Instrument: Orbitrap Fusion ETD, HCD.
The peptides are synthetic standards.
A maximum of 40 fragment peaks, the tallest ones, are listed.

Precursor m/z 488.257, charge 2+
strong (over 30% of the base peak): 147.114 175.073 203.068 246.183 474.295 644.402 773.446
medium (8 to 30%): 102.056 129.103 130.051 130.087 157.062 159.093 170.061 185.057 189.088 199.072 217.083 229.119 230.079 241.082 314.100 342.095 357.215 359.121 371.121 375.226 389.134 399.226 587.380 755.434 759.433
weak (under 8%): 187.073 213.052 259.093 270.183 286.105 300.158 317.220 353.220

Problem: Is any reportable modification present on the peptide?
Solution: No, none.

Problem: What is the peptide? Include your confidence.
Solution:
  DSEGIVEVK, 0.99

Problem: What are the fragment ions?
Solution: 102.06 is Imm-E | 129.10 is y1-H2O | 130.09 is y1-NH3 | 147.11 is y1 | 175.07 is a2 | 185.06 is b2-H2O | 187.07 is internal EG | 189.09 is internal SE-CO | 199.07 is internal SE-H2O | 203.07 is b2 | 217.08 is internal SE | 229.12 is internal VE | 246.18 is y2 | 270.18 is internal GIV | 300.16 is internal EGI | 314.10 is b3-H2O | 357.22 is y3-H2O | 371.12 is b4-H2O | 375.23 is y3 | 389.13 is b4 | 399.23 is internal EGIV | 474.30 is y4 | 587.38 is y5 | 644.40 is y6 | 755.43 is y7-H2O | 773.45 is y7

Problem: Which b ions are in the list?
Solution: b2 and b4.